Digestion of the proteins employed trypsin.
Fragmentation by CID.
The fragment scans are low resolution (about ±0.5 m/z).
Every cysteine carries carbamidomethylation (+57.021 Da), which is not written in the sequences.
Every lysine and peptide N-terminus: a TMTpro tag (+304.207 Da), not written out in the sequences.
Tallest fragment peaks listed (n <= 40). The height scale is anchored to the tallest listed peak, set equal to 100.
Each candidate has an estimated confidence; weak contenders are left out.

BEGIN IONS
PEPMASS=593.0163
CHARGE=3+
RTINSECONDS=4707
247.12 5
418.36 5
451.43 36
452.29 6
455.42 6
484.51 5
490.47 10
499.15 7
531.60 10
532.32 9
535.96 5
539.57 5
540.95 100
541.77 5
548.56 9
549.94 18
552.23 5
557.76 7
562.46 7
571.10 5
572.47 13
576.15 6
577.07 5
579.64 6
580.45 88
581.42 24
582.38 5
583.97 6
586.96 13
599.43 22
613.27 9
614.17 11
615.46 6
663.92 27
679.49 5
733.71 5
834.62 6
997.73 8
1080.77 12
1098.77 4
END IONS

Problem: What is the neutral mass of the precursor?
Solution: Result 1776.027 Da; calc: (m/z − 1.00728) × 3.

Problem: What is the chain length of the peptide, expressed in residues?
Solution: Residues: 10.

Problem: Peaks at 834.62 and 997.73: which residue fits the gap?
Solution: The gap comes to 163.11. The residue that fits is tyrosine (Y), residue mass 163.06.

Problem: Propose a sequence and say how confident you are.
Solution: ILSDTYTVEK
Probability correct: 0.99

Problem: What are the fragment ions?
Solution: y1 (451.43), y2 (580.45), y3 (679.49), b1 (418.36), b2 (531.60), b4 (733.71), b5 (834.62), b6 (997.73), b7 (1098.77), b7^2 (549.94), b8^2 (599.43), b9^2 (663.92), y2-H2O (562.46), b6-H2O^2 (490.47), b7-H2O (1080.77), b7-H2O^2 (540.95), y1 iso1 (452.29), y2 iso1 (581.42)